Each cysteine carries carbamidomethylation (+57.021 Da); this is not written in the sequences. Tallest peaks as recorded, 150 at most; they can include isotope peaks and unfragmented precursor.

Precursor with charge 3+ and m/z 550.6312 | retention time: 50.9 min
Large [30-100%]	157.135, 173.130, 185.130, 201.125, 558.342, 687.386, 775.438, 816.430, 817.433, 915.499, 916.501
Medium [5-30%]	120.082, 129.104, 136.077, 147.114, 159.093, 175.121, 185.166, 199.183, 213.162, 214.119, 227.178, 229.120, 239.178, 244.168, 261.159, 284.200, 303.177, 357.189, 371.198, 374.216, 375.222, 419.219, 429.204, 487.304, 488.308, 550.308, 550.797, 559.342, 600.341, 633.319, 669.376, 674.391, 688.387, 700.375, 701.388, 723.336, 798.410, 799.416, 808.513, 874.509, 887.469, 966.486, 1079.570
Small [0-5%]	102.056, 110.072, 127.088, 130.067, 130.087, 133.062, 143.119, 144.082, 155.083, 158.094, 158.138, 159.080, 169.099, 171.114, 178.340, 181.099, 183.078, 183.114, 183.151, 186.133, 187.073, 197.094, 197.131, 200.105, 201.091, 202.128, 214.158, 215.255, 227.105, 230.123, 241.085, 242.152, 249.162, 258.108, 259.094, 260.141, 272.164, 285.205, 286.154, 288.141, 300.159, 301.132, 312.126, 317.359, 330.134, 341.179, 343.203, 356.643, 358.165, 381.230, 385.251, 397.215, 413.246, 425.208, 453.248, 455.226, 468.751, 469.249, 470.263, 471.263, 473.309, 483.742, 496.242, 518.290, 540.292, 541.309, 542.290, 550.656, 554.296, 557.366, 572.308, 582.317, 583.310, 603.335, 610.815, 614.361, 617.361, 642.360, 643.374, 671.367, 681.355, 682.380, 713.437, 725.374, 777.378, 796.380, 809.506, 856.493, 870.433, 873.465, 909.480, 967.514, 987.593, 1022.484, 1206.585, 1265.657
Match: TVAIGEIGLDYHHPK
How sure: good, 90%
Formula: C75H116N20O22; Calculated monoisotopic mass: 1648.8573 Da; Precursor error: +8.8 ppm; Explained intensity: 14%
Identified fragments: {"173.130": "a2", "201.125": "b2", "966.486": "y8", "129.104": "y1-H2O", "633.319": "y11²⁺", "244.168": "y2", "136.077": "imm Y", "147.114": "y1", "1079.570": "y9", "272.164": "b3", "796.380": "y6", "681.355": "y5", "381.230": "y3", "725.374": "y13²⁺", "110.072": "imm H", "909.480": "y7", "1265.657": "y11", "130.087": "y1-NH3", "385.251": "b4", "102.056": "imm E", "540.292": "y9²⁺", "483.742": "y8²⁺", "202.128": "b2 M+1", "183.114": "b2-H2O", "518.290": "y4", "341.179": "y5²⁺"}
Another precursor seems to contribute: ALVEEALAQR (2+), giving y1 175.121, b2 185.130, b3 284.200, y3 374.216, b4 413.246, y4 487.304, b5 542.290, y5 558.342, y6 687.386, y7 816.430, y8 915.499

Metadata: enzyme=trypsin. Acquisition: HCD on Orbitrap Fusion Lumos.